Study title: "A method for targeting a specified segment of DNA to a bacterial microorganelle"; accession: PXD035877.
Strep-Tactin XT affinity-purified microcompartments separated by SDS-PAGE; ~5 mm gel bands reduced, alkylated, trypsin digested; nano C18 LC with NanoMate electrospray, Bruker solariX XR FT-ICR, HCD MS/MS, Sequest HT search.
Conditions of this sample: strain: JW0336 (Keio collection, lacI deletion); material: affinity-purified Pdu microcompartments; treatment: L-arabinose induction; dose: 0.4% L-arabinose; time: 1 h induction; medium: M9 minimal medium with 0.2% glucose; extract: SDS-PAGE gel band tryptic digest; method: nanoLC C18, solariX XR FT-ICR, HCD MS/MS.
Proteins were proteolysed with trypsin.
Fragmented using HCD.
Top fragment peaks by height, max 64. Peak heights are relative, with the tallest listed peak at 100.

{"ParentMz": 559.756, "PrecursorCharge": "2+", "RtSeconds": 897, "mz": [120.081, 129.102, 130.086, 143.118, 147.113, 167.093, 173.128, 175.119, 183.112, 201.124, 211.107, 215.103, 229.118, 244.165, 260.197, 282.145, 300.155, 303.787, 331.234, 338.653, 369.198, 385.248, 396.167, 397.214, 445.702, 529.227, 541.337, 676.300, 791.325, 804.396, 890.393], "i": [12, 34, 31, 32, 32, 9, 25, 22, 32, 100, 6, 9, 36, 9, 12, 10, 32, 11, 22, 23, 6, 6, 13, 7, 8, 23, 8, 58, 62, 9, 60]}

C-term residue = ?
Arginine (R)

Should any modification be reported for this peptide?
Yes, it bears carbamidomethylation on C6 and carbamidomethylation on H7.

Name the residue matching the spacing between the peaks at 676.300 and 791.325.
The match is aspartate (D): gap 115.025, residue mass 115.027.

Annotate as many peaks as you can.
120.081 (Imm-F) | 175.119 (y1) | 201.124 (a2) | 211.107 (b2-H2O) | 215.103 (int(VD)) | 229.118 (b2) | 338.653 (y4(2+)) | 369.198 (y2) | 396.167 (y5(2+)) | 445.702 (y6(2+)) | 529.227 (y3) | 676.300 (y4) | 791.325 (y5) | 890.393 (y6)

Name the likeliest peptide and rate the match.
EVVDFC[+57.0215]H[+57.0215]R
Estimated confidence: 90%